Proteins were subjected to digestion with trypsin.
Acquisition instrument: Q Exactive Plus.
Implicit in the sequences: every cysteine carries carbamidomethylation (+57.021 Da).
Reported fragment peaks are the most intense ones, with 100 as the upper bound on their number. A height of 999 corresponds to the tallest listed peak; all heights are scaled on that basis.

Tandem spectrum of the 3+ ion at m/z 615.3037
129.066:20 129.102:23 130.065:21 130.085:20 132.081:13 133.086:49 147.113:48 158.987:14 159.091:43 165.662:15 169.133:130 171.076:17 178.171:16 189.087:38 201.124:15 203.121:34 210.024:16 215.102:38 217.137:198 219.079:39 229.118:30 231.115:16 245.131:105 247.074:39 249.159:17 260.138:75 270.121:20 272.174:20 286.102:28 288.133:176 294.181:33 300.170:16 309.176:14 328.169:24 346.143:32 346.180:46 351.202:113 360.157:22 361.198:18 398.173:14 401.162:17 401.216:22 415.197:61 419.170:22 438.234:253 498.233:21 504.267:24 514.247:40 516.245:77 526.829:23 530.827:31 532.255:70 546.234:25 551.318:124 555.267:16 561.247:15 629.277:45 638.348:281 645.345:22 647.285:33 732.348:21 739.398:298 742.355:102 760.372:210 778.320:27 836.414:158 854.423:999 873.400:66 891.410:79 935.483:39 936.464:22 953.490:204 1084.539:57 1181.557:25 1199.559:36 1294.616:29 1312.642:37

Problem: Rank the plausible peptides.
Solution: IMTWLDMVDTSLSGFK (confidence 0.99)

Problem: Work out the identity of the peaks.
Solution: 147.113 = y_1, 294.181 = y_2, 351.202 = y_3, 438.234 = y_4, 551.318 = y_5, 638.348 = y_6, 739.398 = y_7, 854.423 = y_8, 953.490 = y_9, 1084.539 = y_10, 1199.559 = y_11, 1312.642 = y_12, 245.131 = b_2, 346.180 = b_3, 532.255 = b_4, 645.345 = b_5, 760.372 = b_6, 891.410 = b_7, 129.102 = y_1-H2O, 130.085 = y_1-NH3, 361.198 = y_7-H2O^2+, 836.414 = y_8-H2O, 935.483 = y_9-H2O, 936.464 = y_9-NH3, 1181.557 = y_11-H2O, 328.169 = b_3-H2O, 514.247 = b_4-H2O, 742.355 = b_6-H2O, 873.400 = b_7-H2O, 217.137 = a_2, 171.076 = internal TS-H2O, 189.087 = internal TS, 201.124 = internal SL, 203.121 = internal MV-CO, 215.102 = internal VD, 219.079 = internal DM-CO, 229.118 = internal LD, 231.115 = internal MV, 247.074 = internal DM, 260.138 = internal TW-CO, 270.121 = internal TW-H2O, 272.174 = internal WL-CO, 288.133 = internal TW, 300.170 = internal WL, 346.143 = internal DMV, 360.157 = internal LDM, 401.216 = internal TWL, 415.197 = internal WLD, 516.245 = internal TWLD, 546.234 = internal WLDM, 159.091 = immonium W